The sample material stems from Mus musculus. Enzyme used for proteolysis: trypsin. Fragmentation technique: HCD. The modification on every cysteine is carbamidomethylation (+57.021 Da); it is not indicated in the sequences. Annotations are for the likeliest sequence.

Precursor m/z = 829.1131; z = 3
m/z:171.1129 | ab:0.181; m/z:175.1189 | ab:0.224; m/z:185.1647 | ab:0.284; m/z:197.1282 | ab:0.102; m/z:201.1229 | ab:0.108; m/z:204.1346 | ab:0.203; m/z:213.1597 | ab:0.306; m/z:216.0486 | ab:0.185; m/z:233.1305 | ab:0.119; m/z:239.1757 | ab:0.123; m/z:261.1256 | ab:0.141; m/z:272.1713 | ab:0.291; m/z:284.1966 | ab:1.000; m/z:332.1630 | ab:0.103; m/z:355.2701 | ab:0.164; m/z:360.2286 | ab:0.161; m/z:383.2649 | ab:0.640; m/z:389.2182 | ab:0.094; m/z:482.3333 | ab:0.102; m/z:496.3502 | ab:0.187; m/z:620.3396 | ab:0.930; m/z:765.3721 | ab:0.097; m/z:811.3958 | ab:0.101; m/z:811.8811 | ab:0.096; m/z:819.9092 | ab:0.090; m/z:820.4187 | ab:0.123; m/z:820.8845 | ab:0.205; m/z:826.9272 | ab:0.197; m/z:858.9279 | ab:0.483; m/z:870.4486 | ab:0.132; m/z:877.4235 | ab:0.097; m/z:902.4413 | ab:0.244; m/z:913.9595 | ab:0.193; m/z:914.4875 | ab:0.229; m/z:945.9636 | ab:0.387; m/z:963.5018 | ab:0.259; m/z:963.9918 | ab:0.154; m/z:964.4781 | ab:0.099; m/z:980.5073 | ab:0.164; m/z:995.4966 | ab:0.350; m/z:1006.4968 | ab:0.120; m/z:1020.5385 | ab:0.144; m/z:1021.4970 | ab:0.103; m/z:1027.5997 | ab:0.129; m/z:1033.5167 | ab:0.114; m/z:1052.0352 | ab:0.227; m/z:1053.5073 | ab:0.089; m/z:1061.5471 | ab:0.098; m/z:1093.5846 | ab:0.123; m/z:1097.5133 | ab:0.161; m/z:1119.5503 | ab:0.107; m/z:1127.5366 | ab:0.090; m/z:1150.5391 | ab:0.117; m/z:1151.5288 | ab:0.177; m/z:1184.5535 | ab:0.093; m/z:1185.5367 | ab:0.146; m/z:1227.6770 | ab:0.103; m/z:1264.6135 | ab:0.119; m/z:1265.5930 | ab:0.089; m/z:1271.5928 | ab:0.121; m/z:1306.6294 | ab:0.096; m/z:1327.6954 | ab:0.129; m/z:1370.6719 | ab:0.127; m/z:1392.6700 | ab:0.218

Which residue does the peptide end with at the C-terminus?
K, lysine.

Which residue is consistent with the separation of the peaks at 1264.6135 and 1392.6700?
They sit 128.0565 apart, and that matches glutamine (Q) (residue mass 128.0586).

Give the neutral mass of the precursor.
Subtract 1.00728 from the m/z and multiply the result by 3: 2484.317 Da.

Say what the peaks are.
171.11 b(2), 185.16 int. IV-CO, 197.13 int. VP, 204.13 y(2), 213.16 int. IV, 233.13 int. PY-CO, 261.13 int. PY, 284.20 b(3), 355.27 a(4), 360.23 y(4), 383.26 b(4), 496.35 b(5), 620.34 y(6), 826.93 y(16)-CH4SO^2+, 858.93 y(16)^2+, 870.45 y(17)-CH4SO^2+, 902.44 y(17)^2+, 913.96 y(18)-CH4SO^2+, 945.96 y(18)^2+, 963.50 y(9)-NH3, 995.50 y(19)^2+, 1052.04 y(20)^2+, 1264.61 y(11), 1392.67 y(12)

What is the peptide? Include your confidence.
GLIVIVSSPGGLQHM(+15.99)FNVPYGVGK (confidence 0.99)

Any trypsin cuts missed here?
No missed sites.

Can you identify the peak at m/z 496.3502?
The ion b(5) gives the peak at m/z 496.3502; it corresponds to the first 5 residues (GLIVI), charge 1+.

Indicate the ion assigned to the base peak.
m/z 284.1966 corresponds to b(3), i.e. the first 3 residues (GLI), charge 1+.